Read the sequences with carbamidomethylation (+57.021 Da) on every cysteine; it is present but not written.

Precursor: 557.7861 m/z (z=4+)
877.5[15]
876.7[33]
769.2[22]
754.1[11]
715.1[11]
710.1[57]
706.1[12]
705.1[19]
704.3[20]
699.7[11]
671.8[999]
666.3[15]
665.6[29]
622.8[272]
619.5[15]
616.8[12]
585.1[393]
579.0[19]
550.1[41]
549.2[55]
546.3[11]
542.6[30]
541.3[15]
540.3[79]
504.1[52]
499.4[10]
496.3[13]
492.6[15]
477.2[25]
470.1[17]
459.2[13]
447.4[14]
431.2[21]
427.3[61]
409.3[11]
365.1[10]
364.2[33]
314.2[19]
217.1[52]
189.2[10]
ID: TDFLSQEGLEKSPEEIRHL
Match probability: 99%
Next best: nothing close
Elemental formula: C97H154N26O34 | Calculated mass: 2227.1121 Da | Intensity explained: 72% | Source protein: 3-mercaptopyruvate sulfurtransferase (MPST, P25325) | Protein positions: 214-232 | Species: Homo sapiens | Observed mass: 2227.115 Da | Order not fixed by the main ion series: T1-D2, S5-Q6, E7-L19
Peaks accounted for:
y(13)++ 769.2
y(15)++ 876.7
y(15)+++ 585.1
y(16)+++ 622.8
y(17)+++ 671.8
b(2) 217.1
b(3) 364.2
b(4) 477.2
b(3) 13C 365.1

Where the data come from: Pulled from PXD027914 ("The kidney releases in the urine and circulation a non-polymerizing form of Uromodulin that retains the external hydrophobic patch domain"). The material is from Homo sapiens. The sample: method: Orbitrap Fusion Lumos, chymotrypsin digest, CID. The protease used was chymotrypsin. The fragmentation method was CID. Fragments were measured at unit resolution, so match them within 0.5 m/z.